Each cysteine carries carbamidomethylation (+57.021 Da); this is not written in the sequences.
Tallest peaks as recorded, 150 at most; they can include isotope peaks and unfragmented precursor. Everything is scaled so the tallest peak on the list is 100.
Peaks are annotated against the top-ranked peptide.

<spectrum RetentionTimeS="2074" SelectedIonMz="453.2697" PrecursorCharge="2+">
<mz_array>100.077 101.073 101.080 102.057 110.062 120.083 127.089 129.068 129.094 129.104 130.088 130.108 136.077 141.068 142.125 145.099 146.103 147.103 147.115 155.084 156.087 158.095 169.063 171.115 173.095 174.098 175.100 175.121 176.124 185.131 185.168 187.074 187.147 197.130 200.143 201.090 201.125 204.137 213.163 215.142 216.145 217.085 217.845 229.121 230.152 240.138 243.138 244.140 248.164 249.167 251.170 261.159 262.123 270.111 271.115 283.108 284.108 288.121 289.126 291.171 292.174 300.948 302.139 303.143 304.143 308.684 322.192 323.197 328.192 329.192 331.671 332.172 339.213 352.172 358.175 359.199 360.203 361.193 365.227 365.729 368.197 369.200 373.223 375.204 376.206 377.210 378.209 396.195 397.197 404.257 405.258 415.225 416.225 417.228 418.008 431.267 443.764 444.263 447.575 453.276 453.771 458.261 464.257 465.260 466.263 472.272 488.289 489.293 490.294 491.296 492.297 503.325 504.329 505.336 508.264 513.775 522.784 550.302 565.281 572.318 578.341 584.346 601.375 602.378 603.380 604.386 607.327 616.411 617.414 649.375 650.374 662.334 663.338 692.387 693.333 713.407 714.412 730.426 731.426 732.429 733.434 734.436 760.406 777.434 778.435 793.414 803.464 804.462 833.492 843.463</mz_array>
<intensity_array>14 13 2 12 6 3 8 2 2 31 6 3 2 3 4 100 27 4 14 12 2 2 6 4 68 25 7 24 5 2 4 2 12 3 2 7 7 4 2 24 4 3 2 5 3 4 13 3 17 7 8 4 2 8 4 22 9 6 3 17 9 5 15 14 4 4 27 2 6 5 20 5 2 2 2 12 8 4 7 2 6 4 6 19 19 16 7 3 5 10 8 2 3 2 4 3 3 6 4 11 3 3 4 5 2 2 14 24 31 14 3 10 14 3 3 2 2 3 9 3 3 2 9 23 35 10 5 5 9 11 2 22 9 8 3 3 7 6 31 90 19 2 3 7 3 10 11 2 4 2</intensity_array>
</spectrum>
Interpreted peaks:
- y1, 175.121
- y2, 322.192
- y4, 550.302
- y5, 649.375
- y6, 777.434
- b5, 584.346
- b6, 731.426
- y1-NH3, 158.095
- y6-NH3, 760.406
- b2-NH3, 240.138
- b6-H2O, 713.407
- prec-H2O²⁺, 444.263
- imm. Q, 101.073
- imm. F, 120.083
- y1 iso1, 176.124
- y2 iso1, 323.197
- y5 iso1, 650.374
- y6 iso1, 778.435
First choice: KQVIDFR
How sure: very likely
Modifications: none
Chemical formula: C41H68N12O11
Monoisotopic mass: 904.5131 Da
Error: +13.0 ppm
Matched intensity: 11%
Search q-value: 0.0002
Observed mass: 904.525 Da
Order taken from the database: I4-D5
Apparently also in the isolation window: ATDIVISGK [z=2] - y1 147.115, b2 173.095, y2 204.137, b3 288.121, y3 291.171, y4 404.257, y5 503.325, y6 616.411

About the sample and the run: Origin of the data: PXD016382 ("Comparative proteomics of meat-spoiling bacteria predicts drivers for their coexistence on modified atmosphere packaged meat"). Digestion of the proteins employed trypsin. Data were collected with HCD fragmentation on Q Exactive HF-X.